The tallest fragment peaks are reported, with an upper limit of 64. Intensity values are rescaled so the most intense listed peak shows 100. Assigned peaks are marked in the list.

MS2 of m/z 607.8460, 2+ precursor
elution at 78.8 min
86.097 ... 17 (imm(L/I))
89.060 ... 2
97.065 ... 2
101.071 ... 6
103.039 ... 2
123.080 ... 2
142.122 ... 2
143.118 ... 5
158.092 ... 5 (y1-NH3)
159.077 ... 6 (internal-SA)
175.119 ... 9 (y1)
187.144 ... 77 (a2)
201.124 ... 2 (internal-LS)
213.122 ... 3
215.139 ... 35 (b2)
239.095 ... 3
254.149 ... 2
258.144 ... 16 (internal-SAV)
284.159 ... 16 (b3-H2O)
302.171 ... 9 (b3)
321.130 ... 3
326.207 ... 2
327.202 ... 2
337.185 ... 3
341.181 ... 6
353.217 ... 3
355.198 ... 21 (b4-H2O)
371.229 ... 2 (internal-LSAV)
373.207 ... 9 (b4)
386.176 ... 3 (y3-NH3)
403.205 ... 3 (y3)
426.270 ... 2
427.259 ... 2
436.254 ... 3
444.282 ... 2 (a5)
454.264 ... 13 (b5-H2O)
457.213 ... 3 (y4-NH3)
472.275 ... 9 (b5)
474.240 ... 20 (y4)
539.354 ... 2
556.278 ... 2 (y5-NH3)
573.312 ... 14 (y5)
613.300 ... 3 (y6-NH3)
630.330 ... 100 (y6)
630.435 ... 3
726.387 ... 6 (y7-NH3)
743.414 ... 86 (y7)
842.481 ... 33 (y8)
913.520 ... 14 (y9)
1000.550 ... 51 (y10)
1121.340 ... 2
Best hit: TLSAVLGVANNR, 99%
Modified residues: none | Theoretical neutral mass: 1213.6779 Da | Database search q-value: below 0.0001 | Source protein: PsbP C-terminal domain-containing protein (CHLRE_08g362900v5, A0A2K3DGM6) | Position in protein: 220-231 | Protein's organism: Chlamydomonas reinhardtii | Neutral mass: 1213.677 Da | Residues the ladder does not order: T1-L2

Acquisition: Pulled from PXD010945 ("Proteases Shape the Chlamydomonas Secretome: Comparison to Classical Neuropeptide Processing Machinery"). Source species: Chlamydomonas reinhardtii. Digest: trypsin. The data come from Orbitrap Fusion.